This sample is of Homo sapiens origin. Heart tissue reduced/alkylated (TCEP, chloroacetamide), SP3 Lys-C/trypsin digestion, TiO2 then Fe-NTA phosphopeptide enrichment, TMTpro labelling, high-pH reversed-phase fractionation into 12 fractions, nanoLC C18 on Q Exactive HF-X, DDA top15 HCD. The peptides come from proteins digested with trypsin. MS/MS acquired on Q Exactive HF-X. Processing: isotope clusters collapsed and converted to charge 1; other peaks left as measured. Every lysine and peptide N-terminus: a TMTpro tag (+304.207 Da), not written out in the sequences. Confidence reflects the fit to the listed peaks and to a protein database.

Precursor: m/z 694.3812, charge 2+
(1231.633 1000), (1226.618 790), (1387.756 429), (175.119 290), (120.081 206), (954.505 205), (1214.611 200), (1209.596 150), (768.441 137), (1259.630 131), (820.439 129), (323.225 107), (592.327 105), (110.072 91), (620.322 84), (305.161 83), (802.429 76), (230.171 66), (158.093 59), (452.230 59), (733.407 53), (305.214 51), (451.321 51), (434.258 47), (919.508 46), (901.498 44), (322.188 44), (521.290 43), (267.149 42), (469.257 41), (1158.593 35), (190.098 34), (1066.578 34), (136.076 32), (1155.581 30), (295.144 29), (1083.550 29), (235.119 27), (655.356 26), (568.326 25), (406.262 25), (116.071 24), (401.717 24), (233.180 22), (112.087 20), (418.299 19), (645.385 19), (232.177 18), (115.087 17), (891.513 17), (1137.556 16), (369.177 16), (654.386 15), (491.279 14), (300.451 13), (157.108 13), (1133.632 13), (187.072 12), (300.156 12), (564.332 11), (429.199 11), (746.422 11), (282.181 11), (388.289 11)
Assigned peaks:
mz,ion
175.119,y1 +R
322.188,y2 +F
469.257,y3 +F
568.326,y4 +V
655.356,y5 +S
768.441,y6 +L
954.505,y8 +GE
434.258,b1 +E
491.279,b2 +G
620.322,b3 +E
733.407,b4 +L
820.439,b5 +S
919.508,b6 +V
1066.578,b7 +F
157.108,y1-H2O
158.093,y1-NH3
305.161,y2-NH3
452.230,y3-NH3
802.429,b5-H2O
901.498,b6-H2O
406.262,a1
592.327,a3
891.513,a6
1387.756,parent
300.156,internal-GEL
112.087,Imm-R-NH3
120.081,Imm-F
305.214,tag ion
Ranking:
1. EGELSVFFR	0.99
Mods: only the fixed ones; Elemental formula: C58[13C]7H99N13[15N]2O18; Share of listed intensity explained: 43%; Cleavages seen: 8 of 8; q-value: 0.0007; Source protein: Ubiquitin carboxyl-terminal hydrolase MINDY-1 (MINDY1, Q8N5J2); Protein positions: 308-316; Observed mass: 1386.748 Da; Stretches of unproven order: none